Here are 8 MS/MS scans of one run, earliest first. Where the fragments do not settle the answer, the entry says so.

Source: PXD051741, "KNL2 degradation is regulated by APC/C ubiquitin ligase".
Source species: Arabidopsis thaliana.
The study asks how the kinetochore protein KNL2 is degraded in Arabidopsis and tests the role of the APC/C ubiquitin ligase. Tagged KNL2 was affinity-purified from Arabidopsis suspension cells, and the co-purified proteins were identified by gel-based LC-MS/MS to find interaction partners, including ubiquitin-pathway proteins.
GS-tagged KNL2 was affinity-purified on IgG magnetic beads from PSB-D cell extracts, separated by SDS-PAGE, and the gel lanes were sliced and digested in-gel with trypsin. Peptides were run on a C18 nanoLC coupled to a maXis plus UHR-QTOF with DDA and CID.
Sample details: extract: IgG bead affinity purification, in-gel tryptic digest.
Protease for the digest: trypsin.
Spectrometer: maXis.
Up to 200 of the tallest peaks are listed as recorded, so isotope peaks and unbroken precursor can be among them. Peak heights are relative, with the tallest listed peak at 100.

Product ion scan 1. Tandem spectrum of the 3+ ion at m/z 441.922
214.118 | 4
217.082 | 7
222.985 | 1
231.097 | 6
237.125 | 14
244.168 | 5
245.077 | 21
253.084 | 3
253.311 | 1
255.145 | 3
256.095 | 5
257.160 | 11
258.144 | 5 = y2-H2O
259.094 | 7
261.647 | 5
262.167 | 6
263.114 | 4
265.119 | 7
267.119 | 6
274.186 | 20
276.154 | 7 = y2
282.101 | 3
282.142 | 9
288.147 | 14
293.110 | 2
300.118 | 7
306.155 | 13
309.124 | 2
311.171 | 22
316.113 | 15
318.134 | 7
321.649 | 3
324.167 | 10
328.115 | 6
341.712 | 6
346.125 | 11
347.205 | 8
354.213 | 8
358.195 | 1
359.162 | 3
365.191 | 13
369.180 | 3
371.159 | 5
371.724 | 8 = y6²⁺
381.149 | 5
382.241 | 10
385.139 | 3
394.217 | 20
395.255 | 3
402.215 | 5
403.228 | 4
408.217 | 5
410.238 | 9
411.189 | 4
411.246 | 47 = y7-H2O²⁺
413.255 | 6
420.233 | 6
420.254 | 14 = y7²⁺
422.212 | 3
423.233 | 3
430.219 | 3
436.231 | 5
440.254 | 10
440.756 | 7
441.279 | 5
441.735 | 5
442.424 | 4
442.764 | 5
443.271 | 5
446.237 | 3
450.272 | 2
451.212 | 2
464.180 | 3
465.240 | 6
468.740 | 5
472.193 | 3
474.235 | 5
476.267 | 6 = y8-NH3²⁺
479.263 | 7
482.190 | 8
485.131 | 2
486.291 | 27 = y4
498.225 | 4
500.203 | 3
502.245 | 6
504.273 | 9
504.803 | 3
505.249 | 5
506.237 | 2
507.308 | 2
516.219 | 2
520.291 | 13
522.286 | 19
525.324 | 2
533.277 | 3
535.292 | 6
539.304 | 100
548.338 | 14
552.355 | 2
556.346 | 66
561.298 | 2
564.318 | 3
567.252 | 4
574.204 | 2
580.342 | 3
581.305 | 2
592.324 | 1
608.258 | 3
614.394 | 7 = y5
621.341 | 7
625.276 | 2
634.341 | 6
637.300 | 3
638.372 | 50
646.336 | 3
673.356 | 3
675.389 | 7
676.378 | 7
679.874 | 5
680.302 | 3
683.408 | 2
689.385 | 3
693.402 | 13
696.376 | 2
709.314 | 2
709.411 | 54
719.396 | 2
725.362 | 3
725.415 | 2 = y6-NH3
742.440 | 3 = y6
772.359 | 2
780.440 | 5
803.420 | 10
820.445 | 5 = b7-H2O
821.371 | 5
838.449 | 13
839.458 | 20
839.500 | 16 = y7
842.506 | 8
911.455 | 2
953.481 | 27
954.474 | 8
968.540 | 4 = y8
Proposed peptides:
#1 IIEEPQKPIEK [fairly confident, 90%]
Residues the ladder does not order: I1-E3, P8-I9, E10-K11

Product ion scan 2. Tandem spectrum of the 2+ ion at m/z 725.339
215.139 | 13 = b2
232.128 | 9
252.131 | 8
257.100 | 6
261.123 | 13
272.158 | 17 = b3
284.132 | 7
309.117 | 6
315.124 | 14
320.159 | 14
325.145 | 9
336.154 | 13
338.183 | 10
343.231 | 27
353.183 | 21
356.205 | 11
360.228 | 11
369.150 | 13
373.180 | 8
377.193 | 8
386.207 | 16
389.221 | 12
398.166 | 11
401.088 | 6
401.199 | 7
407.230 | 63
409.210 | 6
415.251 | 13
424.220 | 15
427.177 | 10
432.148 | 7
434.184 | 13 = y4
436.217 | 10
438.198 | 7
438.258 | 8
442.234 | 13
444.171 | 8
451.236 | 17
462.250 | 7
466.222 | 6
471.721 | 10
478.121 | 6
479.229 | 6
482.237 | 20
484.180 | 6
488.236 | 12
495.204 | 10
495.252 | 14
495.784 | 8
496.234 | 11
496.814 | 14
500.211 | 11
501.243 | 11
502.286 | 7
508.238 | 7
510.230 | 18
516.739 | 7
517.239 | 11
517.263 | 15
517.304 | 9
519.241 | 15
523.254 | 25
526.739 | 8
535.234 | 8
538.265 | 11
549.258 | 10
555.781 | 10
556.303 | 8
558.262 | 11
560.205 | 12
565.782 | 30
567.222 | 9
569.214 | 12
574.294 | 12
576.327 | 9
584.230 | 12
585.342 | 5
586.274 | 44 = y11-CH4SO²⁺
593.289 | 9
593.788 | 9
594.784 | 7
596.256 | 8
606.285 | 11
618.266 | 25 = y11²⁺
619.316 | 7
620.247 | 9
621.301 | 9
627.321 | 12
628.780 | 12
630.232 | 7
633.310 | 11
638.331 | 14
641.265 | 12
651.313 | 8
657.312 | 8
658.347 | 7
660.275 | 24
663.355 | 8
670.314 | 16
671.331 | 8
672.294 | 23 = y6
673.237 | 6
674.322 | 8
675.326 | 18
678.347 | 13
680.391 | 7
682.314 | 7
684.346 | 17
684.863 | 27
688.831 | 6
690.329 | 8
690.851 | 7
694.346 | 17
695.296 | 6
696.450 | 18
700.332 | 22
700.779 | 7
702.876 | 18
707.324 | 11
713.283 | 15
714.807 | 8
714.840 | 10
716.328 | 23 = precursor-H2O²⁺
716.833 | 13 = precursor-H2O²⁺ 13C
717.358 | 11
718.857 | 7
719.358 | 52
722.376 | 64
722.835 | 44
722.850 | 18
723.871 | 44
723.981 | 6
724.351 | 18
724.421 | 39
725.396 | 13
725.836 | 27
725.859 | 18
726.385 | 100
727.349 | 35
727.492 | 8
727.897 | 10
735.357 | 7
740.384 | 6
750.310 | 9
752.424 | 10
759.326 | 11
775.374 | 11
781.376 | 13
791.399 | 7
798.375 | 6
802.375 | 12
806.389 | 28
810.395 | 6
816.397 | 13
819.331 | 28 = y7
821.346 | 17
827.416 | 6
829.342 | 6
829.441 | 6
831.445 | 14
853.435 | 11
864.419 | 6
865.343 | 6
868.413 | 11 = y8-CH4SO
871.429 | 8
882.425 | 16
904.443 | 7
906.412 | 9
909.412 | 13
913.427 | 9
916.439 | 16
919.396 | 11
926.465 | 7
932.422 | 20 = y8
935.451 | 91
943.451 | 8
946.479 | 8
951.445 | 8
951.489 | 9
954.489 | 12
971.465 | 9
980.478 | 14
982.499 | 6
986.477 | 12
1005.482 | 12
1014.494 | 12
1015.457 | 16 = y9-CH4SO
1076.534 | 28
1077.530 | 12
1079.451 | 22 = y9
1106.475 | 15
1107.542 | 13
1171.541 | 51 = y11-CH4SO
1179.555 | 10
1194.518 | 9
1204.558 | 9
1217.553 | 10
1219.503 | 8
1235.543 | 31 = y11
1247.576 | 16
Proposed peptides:
#1 TIGVM[+15.9949]IM[+15.9949]THGDDK [fairly confident, 90%]
Residues the ladder does not order: T1-I2, T8-H9, G10-K13

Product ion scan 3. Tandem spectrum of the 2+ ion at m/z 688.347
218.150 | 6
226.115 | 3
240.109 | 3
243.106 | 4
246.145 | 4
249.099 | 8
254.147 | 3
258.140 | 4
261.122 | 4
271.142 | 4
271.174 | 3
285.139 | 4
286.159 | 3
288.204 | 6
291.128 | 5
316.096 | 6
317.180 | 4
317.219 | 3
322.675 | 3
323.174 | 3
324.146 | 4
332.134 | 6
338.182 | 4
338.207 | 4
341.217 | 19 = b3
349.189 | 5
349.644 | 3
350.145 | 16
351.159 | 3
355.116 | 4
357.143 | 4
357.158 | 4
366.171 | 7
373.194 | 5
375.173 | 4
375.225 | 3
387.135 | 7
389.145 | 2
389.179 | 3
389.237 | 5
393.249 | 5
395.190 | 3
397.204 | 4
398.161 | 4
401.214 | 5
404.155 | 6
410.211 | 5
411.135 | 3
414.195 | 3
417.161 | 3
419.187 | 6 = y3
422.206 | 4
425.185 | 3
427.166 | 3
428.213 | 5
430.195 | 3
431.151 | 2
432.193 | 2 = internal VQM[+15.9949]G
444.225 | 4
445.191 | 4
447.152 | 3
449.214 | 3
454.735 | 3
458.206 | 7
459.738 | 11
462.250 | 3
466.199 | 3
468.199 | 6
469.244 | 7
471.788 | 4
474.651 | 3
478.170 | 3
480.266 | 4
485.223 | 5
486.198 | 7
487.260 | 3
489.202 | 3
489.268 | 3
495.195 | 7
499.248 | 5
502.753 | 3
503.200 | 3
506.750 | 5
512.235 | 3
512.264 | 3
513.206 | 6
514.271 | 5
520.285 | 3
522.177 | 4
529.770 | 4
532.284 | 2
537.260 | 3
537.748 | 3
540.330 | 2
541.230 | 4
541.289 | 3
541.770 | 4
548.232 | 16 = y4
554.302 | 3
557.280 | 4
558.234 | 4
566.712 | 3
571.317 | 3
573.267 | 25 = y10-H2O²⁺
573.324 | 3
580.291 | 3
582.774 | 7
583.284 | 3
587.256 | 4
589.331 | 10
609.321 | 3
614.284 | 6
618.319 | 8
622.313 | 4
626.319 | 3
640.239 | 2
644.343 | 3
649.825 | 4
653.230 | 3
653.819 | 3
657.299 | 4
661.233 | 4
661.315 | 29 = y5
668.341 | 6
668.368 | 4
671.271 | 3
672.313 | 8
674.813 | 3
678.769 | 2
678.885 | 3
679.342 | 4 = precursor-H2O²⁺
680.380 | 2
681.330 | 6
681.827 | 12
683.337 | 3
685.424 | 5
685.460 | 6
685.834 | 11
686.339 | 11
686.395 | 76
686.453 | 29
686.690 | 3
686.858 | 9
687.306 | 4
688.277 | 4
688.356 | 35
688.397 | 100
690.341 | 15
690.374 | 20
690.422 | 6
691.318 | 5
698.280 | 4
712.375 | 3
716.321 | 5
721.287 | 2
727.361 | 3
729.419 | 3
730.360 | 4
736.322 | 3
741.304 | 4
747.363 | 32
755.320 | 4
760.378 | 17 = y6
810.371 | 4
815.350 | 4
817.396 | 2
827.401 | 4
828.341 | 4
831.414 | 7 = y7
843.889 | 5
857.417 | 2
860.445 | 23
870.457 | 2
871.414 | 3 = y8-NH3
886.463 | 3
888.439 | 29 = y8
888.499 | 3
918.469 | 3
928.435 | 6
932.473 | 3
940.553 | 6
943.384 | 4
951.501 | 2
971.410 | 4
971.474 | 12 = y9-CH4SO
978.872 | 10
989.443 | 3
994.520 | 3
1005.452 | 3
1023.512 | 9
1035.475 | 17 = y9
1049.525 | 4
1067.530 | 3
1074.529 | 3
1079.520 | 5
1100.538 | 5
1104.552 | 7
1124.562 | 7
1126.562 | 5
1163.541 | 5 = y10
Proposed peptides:
#1 LVQM[+15.9949]GAVIEEDR [confident, 99%]
Residues the ladder does not order: L1-V2, E10-R12

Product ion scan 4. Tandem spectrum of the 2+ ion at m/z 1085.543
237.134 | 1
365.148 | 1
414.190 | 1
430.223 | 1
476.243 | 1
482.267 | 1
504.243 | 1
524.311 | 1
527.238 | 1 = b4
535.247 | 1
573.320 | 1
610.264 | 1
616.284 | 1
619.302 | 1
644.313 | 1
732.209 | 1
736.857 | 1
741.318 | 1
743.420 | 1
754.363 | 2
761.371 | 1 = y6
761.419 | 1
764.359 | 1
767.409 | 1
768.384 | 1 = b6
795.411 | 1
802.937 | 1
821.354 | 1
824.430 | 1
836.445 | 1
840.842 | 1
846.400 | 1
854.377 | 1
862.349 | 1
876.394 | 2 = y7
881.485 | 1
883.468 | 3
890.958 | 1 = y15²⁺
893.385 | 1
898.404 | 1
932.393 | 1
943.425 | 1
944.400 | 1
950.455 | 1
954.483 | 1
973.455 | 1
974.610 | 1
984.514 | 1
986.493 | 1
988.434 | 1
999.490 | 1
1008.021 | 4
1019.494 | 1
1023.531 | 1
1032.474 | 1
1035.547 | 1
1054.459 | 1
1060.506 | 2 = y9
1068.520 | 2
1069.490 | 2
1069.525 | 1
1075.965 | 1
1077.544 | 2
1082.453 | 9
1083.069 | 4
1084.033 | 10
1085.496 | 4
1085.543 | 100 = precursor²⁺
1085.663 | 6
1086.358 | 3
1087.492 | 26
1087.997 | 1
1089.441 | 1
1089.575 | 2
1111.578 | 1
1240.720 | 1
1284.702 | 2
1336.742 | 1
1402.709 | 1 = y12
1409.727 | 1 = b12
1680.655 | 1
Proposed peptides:
#1 NQFHQIQTLAIDC[+57.0215]NQALR [fairly confident, 90%]
Residues the ladder does not order: N1-F3, Q5-I6, Q7-L9, A10-I11, C13-R18

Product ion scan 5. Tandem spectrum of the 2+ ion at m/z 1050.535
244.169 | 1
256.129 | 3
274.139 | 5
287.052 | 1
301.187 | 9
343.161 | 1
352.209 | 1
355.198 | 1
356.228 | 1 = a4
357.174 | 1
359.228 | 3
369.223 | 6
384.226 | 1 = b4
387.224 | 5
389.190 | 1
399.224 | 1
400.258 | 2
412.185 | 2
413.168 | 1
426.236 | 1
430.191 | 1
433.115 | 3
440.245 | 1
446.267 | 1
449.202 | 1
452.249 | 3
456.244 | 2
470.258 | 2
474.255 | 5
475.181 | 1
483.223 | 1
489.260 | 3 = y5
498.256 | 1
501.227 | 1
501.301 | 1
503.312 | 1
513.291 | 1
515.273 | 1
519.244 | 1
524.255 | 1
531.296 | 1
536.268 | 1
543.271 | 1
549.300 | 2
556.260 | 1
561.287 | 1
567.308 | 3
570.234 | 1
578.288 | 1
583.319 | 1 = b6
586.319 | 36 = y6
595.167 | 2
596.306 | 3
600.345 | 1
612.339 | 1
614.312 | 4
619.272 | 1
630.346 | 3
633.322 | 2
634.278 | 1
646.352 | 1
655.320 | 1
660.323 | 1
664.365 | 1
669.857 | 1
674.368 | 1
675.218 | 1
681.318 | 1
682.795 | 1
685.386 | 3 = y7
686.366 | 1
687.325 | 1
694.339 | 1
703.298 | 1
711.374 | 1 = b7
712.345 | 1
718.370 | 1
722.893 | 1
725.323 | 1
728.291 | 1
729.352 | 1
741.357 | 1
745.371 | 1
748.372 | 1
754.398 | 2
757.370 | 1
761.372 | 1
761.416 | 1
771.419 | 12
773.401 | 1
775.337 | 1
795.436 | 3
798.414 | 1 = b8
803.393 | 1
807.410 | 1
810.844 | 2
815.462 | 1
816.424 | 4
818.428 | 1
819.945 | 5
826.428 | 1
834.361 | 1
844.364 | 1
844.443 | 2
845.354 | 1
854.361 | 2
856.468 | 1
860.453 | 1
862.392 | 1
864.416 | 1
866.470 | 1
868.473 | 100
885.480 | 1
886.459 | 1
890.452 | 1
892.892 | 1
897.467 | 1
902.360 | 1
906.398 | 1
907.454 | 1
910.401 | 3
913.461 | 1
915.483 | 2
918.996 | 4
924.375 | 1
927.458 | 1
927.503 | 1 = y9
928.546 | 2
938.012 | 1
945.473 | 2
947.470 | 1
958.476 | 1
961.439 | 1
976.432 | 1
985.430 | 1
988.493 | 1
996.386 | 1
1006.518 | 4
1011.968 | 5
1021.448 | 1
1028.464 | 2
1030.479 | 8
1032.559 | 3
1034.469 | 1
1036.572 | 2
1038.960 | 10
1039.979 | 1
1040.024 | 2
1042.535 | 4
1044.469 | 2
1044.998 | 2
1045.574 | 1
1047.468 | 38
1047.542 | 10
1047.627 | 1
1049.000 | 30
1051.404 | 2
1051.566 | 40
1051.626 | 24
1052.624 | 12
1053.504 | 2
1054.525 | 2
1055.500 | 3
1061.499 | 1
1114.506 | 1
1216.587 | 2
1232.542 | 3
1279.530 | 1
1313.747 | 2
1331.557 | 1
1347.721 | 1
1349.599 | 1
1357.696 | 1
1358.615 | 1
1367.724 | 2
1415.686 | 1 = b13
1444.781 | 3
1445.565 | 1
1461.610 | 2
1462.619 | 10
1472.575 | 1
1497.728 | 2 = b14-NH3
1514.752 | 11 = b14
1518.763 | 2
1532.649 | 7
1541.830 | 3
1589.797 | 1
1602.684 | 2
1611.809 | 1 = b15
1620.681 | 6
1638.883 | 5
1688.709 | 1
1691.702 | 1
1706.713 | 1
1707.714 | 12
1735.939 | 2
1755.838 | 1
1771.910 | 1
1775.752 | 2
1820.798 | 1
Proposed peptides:
#1 ANVVQAQSDM[+15.9949]LEIVPPGTSK [tentative, 60%]

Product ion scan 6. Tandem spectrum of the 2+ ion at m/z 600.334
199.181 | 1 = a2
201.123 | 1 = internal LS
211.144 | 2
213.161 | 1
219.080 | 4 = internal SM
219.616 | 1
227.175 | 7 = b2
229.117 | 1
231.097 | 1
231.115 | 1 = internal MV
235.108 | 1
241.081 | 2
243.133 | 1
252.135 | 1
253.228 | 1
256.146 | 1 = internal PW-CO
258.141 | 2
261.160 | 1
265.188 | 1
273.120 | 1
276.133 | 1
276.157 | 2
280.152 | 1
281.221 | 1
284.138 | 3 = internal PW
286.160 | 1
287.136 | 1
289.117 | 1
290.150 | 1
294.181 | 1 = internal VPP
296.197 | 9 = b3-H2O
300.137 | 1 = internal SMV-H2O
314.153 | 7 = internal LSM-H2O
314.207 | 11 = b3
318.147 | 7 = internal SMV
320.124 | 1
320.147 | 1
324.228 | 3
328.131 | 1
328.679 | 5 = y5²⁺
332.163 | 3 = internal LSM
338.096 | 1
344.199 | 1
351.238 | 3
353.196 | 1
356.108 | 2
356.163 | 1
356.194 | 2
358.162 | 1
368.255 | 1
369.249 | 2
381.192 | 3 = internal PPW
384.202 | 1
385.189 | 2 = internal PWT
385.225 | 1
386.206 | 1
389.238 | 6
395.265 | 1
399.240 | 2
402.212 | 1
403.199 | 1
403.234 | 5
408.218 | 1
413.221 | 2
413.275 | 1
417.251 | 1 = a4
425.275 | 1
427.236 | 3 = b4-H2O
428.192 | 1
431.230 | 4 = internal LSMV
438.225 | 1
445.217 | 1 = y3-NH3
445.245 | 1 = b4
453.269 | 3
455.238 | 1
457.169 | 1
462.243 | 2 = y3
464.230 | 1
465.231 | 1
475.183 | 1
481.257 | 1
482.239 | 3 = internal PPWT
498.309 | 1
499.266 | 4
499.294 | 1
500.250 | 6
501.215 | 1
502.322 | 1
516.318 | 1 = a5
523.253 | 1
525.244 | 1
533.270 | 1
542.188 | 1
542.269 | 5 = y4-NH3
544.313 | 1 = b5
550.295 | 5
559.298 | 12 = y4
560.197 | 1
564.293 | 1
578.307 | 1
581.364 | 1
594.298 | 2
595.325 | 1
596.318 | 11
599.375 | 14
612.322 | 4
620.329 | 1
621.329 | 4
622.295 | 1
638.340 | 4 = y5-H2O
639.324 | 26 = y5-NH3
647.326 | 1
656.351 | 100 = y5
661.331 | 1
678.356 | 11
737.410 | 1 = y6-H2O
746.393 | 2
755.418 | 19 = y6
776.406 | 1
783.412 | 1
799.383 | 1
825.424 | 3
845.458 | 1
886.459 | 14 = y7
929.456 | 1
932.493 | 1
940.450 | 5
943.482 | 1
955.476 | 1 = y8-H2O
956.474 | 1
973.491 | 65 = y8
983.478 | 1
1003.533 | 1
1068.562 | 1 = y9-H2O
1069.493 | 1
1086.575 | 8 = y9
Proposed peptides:
#1 ILSMVPPWTR [confident, 99%]
Residues the ladder does not order: W8-R10

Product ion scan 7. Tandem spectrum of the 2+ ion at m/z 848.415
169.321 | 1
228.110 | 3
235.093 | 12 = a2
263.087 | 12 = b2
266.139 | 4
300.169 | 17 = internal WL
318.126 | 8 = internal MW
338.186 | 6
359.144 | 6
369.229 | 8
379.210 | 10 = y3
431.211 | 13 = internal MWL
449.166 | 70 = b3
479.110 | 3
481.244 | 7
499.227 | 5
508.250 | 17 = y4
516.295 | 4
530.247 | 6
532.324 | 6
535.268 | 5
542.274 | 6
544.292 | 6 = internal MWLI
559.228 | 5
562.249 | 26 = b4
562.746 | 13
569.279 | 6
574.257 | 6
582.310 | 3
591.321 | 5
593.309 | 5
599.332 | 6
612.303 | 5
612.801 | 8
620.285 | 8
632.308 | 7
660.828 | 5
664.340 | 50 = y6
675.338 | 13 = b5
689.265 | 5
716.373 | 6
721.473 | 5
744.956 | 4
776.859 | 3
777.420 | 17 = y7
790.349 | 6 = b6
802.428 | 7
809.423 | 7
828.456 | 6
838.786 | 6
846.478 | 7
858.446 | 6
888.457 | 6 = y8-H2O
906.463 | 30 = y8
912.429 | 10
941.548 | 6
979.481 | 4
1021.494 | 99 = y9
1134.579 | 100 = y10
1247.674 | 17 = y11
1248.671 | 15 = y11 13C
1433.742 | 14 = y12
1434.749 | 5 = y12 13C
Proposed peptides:
#1 MMWLIDELGVEGFR [confident, 99%]
Residues the ladder does not order: G9-V10, G12-R14

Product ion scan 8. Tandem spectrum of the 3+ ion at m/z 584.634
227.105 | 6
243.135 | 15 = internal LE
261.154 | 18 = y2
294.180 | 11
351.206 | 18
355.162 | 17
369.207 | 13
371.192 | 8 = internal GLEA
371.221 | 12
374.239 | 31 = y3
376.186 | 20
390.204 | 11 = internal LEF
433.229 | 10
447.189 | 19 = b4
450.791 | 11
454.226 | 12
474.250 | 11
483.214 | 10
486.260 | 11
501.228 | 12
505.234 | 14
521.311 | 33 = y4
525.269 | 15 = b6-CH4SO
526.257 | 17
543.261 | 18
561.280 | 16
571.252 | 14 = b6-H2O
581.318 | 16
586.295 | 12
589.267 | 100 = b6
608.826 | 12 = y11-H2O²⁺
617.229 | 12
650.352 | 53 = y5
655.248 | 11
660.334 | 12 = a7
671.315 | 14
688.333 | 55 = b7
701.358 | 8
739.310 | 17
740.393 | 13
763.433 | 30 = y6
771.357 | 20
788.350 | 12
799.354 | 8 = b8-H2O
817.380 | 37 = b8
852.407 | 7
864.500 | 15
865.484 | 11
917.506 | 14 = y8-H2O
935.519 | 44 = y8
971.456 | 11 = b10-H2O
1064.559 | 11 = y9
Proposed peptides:
#1 M[+15.9949]GLEAAVEATLEFLNK [confident, 99%]
Residues the ladder does not order: M1-E4, A9-T10, N15-K16